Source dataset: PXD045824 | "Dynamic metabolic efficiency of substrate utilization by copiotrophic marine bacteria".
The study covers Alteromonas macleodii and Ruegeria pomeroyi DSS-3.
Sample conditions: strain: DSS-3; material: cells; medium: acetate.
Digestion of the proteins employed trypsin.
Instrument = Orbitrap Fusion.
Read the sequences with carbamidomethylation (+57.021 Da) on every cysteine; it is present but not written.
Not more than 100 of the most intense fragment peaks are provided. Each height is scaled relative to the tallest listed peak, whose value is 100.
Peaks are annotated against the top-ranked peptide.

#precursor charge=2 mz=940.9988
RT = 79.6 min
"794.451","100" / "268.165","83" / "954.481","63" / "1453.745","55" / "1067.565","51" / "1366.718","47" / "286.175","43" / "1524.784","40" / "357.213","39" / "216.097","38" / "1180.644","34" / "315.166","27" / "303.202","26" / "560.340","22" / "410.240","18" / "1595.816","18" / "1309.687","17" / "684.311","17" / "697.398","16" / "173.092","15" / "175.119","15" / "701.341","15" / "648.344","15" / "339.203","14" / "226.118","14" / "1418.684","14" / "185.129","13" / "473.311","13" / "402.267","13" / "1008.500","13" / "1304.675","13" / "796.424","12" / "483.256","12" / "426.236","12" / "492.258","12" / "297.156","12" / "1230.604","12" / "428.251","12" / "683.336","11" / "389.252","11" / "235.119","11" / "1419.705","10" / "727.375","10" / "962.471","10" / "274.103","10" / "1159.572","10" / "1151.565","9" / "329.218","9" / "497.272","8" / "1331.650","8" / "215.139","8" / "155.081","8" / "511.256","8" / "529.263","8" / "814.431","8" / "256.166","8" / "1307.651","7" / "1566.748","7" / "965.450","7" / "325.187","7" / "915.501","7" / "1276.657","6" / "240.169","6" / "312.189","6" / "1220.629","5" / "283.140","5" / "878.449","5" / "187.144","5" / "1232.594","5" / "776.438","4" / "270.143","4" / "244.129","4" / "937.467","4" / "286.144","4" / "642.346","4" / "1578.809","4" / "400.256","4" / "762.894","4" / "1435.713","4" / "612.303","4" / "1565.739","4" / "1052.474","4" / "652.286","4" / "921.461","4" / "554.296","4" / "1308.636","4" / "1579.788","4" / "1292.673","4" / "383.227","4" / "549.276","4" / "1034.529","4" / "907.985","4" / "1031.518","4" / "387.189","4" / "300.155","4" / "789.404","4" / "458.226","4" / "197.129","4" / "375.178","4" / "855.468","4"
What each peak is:
y3	303.202
y4	402.267
y5	473.311
y6	560.340
y7	697.398
y8	794.451
y9	954.481
y10	1067.565
y11	1180.644
y12	1309.687
y13	1366.718
y14	1453.745
y14++	727.375
y15	1524.784
y15++	762.894
y16	1595.816
b2	173.092
b3	286.175
b4	357.213
b5	428.251
b8	701.341
b9	814.431
y8-H2O	776.438
y12-NH3	1292.673
y16-H2O++	789.404
b2-H2O	155.081
b3-H2O	268.165
b4-H2O	339.203
b5-H2O	410.240
b6-H2O	497.272
b7-H2O	554.296
b8-H2O	683.336
b9-H2O	796.424
a4	329.218
a5	400.256
LA internal	185.129
TL-CO internal	187.144
TL-H2O internal	197.129
TL internal	215.139
ASG internal	216.097
PH internal	235.119
LAA internal	256.166
SGE internal	274.103
GEL internal	300.155
SAVG internal	315.166
SGEL internal	387.189
PHSAV internal	492.258
PHSAVG internal	549.276
Candidate sequences:
- ATLAASGELLCPHSAVGVK [0.99]
Mods: only the fixed ones; Chemical formula: C81H137N23O26S; Calculated mass: 1879.9826 Da; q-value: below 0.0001; From protein: Threonine synthase (thrC, Q5LNY2); Position in protein: 373-391; Protein's organism: Ruegeria pomeroyi